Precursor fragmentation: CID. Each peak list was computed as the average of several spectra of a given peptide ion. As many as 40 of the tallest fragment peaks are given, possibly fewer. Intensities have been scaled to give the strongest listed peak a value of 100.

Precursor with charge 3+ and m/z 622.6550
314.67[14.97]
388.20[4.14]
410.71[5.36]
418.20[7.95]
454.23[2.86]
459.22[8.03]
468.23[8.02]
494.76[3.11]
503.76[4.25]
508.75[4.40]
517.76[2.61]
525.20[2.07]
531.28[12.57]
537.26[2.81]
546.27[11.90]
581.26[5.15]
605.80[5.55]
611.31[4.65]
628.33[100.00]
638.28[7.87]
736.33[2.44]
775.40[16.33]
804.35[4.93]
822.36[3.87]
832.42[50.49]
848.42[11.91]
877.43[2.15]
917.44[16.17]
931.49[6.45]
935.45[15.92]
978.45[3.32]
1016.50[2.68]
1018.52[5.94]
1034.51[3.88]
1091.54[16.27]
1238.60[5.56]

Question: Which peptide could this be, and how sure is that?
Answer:
#1 ISDHQGPLSVGFPIENR (0.99)

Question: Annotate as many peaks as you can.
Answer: 418.20 y3 +ENR, 531.28 y4 +I, 628.33 y5 +P, 314.67 y5++, 775.40 y6 +F, 388.20 y6++, 832.42 y7 +G, 931.49 y8 +V, 1018.52 y9 +S, 581.26 b5, 638.28 b6 +G, 848.42 b8 +PL, 935.45 b9 +S, 468.23 b9++, 1034.51 b10 +V, 517.76 b10++, 1091.54 b11 +G, 546.27 b11++, 1238.60 b12 +F, 611.31 y5-NH3, 917.44 b9-H2O, 459.22 b9-H2O++, 1016.50 b10-H2O, 508.75 b10-H2O++, 537.26 b11-H2O++, 454.23 int. PIEN

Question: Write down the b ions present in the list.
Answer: b5, b6, b8, b9, b10, b11 and b12.

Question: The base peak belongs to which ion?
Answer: The signal at m/z 628.33 is annotated y5: the last 5 residues (PIENR), charge 1+.